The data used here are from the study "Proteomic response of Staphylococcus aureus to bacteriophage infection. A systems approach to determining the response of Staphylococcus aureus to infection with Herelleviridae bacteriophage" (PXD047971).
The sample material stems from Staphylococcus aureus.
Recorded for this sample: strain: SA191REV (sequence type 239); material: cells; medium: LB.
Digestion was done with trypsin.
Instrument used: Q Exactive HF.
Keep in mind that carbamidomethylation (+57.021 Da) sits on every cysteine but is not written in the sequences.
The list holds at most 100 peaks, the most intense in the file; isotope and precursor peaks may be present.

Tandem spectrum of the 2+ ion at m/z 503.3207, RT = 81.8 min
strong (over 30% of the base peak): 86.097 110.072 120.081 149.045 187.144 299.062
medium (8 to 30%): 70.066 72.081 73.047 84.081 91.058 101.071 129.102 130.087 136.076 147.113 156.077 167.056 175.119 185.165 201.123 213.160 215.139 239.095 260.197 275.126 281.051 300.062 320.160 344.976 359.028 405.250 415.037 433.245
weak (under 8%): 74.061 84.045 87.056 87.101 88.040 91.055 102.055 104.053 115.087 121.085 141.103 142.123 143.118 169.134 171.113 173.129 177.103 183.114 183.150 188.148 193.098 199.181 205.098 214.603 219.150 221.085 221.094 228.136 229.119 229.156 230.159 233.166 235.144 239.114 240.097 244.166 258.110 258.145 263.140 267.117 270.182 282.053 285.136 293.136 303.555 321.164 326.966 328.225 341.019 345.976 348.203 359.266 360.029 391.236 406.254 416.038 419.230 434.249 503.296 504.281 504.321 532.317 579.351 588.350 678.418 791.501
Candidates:
* TILVGYVIK: 50%
* TILVGYVLK: 50%
Leucine and isoleucine cannot be told apart here.
Precursor neutral mass: 1004.627 Da
Marked peaks under the best match: a2 at 187.144, imm. L/I at 86.097, imm. V at 72.081, VGY internal at 320.160, imm. Y at 136.076, y1 at 147.113, b2 at 215.139, y1-H2O at 129.102, imm. K-NH3 at 84.081, y1-NH3 at 130.087, y2 at 260.197, LVGY internal at 433.245, a2 M+1 at 188.148, y7 at 791.501, a1 at 74.061, y6 at 678.418, y5 at 579.351, LVG internal at 270.182, y3 at 359.266, VGYV internal at 419.230, VGY internal M+1 at 321.164, imm. L/I M+1 at 87.101, b3 at 328.225, LVGY internal M+1 at 434.249, y4-H2O at 504.321